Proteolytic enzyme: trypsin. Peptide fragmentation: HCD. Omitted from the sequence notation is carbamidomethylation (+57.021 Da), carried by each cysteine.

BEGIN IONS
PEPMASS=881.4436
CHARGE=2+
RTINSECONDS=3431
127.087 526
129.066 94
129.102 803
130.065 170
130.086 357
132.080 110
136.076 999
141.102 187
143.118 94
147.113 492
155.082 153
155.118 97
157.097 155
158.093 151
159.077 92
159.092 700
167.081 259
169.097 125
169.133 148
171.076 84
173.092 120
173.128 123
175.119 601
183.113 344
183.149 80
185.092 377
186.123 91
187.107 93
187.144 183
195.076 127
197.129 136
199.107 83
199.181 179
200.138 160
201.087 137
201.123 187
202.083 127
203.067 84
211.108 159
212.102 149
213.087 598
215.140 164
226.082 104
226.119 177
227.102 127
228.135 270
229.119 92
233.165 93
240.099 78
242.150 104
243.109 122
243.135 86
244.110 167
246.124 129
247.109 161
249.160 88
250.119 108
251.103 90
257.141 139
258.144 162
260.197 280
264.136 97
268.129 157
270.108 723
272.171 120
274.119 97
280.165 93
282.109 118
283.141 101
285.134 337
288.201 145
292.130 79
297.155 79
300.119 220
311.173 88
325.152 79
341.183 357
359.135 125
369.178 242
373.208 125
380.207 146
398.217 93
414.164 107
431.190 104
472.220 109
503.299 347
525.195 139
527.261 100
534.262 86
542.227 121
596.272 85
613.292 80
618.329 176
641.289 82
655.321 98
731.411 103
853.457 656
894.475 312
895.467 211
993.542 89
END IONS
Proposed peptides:
1. INPDSNQVYLDGWLK (95%)
Modified residues: none; Calculated monoisotopic mass: 1760.8733 Da; Error: -0.4 ppm; Explained intensity: 32%; Backbone bonds with an ion: 9 of 14; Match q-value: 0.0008; Observed mass: 1760.873 Da
Assignments: 136.08 imm. Y, 129.10 y1-H2O, 159.09 imm. W, 147.11 y1, 130.09 y1-NH3, 503.30 y4, 894.48 y7, 260.20 y2, 228.14 b2, 300.12 int. PDS, 618.33 y5, 200.14 a2, 211.11 b2-NH3, 359.14 int. DGW, 282.11 int. PDS-H2O, 472.22 int. LDGW, 414.16 int. NPDS, 731.41 y6, 993.54 y8, 641.29 b6, 613.29 a6